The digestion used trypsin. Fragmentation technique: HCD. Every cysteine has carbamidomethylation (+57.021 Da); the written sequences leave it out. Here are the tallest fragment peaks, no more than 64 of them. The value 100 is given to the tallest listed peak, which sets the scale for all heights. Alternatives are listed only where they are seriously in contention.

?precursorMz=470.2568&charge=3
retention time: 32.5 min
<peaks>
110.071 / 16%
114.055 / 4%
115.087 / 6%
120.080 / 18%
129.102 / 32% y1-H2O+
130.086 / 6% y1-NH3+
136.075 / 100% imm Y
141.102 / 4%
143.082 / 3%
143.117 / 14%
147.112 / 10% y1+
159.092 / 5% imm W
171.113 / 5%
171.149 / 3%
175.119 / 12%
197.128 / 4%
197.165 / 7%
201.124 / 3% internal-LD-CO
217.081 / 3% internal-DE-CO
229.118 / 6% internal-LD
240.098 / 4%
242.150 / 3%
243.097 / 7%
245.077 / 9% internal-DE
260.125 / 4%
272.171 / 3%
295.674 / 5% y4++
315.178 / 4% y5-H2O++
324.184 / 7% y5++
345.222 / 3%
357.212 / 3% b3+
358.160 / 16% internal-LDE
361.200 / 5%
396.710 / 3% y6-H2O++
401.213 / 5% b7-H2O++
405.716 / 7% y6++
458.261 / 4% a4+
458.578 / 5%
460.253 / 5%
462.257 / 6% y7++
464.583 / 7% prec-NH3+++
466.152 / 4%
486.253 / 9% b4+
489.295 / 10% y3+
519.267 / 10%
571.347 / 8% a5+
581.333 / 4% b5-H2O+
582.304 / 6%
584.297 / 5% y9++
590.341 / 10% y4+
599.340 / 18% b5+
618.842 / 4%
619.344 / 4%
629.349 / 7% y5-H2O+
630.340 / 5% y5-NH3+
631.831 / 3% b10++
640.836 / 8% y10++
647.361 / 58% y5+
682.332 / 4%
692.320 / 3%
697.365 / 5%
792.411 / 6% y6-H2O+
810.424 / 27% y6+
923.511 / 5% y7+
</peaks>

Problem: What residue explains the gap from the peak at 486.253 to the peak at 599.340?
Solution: Difference 113.087, in line with leucine or isoleucine (L/I) (residue mass 113.084).

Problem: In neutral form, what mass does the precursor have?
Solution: The value is 1407.749 Da, the product of (m/z − 1.00728) and 3.

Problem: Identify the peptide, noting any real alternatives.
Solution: KLDELYGTWRK
P(correct): 99%